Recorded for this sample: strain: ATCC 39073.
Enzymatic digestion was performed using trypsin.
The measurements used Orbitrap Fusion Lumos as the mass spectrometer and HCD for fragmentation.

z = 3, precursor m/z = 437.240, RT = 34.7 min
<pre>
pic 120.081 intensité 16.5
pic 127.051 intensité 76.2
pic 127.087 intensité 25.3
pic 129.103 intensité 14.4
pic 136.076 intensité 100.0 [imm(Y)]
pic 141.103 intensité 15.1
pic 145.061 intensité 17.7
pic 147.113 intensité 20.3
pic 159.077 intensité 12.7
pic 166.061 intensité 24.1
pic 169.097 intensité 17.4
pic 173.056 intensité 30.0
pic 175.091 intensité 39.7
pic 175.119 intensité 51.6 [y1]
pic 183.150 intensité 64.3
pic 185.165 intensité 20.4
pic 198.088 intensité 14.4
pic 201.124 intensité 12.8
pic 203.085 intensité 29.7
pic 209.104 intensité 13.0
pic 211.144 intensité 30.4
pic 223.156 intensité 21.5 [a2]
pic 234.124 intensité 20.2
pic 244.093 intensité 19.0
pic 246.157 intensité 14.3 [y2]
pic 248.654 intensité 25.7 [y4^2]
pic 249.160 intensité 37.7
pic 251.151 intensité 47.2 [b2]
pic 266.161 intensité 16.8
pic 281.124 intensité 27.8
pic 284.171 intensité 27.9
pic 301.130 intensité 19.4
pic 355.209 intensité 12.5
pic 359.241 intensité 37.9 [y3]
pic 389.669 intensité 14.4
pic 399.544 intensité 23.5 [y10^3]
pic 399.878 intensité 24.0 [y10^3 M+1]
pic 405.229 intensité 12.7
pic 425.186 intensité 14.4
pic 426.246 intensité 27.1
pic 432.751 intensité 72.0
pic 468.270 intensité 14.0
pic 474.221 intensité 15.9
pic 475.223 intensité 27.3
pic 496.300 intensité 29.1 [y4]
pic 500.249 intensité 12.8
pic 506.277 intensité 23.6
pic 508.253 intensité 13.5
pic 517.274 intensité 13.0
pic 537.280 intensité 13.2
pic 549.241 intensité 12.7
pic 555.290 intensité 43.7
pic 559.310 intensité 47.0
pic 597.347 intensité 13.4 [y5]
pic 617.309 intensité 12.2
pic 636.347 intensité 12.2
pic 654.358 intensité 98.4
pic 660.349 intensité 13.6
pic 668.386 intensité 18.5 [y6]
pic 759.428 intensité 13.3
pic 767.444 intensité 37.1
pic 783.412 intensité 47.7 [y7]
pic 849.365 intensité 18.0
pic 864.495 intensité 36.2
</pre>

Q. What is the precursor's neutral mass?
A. Mass (neutral) 1308.698 Da, computed as (m/z − 1.00728) × 3.

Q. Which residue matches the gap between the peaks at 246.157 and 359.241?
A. Taking the difference yields 113.084, in agreement with leucine or isoleucine (L/I), residue mass 113.084.

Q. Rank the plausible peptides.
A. LHYLDATHLAR
Match probability: 99%